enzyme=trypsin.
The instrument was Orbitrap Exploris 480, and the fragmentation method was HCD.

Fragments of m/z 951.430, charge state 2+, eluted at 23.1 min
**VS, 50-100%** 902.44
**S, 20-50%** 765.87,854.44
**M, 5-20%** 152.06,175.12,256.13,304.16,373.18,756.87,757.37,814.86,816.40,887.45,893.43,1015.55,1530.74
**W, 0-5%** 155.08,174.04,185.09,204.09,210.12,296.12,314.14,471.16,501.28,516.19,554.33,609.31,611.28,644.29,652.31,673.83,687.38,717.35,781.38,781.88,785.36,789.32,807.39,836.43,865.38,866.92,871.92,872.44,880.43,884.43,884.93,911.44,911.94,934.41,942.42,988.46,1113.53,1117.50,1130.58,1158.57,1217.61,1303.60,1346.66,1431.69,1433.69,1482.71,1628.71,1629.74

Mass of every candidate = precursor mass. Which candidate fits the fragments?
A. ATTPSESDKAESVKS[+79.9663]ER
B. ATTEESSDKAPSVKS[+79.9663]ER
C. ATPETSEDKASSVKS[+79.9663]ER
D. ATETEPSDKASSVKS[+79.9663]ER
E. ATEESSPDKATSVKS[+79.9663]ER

A, ATTPSESDKAESVKS[+79.9663]ER.

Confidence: 0.99
Annotated peaks:
155.08,b(2)-H2O
175.12,y(1)
185.09,internal PS
256.13,b(3)-H2O
296.12,internal PSE-H2O
304.16,y(2)
314.14,internal PSE
373.18,y(3)-H3PO4
471.16,y(3)
501.28,y(4)-H3PO4
516.19,internal PSESD
609.31,y(11)-H3PO4++
644.29,internal PSESDK
652.31,b(13)++
673.83,y(12)-H3PO4++
687.38,y(6)-H3PO4
717.35,y(13)-H3PO4++
765.87,y(14)-H3PO4++
785.36,y(6)
789.32,b(8)
814.86,y(14)++
816.40,y(15)-H3PO4++
865.38,y(15)++
866.92,y(16)-H3PO4++
887.45,y(8)-H3PO4
902.44,parent-H3PO4++
942.42,parent-H2O++
988.46,b(10)
1015.55,y(9)-H3PO4
1113.53,y(9)
1117.50,b(11)
1130.58,y(10)-H3PO4
1217.61,y(11)-H3PO4
1303.60,b(13)
1346.66,y(12)-H3PO4
1431.69,b(14)
1433.69,y(13)-H3PO4
1530.74,y(14)-H3PO4
1628.71,y(14)